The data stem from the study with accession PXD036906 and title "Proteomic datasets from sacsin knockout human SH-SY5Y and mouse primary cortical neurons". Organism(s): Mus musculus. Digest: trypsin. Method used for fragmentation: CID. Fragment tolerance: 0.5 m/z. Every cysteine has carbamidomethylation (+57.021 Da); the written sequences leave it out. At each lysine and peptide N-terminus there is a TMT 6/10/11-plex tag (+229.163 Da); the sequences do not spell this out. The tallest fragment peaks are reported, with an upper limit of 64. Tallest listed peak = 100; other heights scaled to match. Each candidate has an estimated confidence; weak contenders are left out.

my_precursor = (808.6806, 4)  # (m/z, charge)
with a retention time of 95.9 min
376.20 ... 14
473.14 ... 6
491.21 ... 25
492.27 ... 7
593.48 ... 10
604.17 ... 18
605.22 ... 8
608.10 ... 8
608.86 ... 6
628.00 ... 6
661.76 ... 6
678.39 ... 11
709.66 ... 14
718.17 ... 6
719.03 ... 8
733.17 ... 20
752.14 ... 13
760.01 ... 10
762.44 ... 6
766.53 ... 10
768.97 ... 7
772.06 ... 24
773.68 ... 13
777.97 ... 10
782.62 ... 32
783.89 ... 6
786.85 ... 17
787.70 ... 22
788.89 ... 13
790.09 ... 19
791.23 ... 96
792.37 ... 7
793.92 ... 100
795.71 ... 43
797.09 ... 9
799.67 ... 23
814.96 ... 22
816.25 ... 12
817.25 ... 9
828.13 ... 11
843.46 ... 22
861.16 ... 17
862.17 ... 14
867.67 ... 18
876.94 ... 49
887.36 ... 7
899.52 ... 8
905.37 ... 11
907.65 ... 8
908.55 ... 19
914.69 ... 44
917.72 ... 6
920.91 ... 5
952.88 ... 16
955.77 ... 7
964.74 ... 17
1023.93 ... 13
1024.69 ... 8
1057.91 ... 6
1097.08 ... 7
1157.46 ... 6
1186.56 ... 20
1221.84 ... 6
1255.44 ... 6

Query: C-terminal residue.
K (lysine).

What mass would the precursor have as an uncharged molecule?
By the relation M = (m/z − 1.00728) × 4, M is 3230.693 Da.

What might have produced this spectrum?
QDVTSTPCWIEIHLHGPLQWLDK
Reliability: 0.99

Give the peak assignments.
* 376.20 = y1
* 491.21 = y2
* 604.17 = y3
* 790.09 = y4
* 661.76 = y9++
* 718.17 = y10++
* 786.85 = y11++
* 843.46 = y12++
* 964.74 = y14++
* 1186.56 = y17++
* 791.23 = y17+++
* 887.36 = y20+++
* 861.16 = b6
* 773.68 = b11++
* 1023.93 = b15++
* 1157.46 = b18++
* 876.94 = b20+++
* 777.97 = y11-H2O++
* 952.88 = b22+++ or y22-H2O+++
* 492.27 = y2 13C
* 605.22 = y3 13C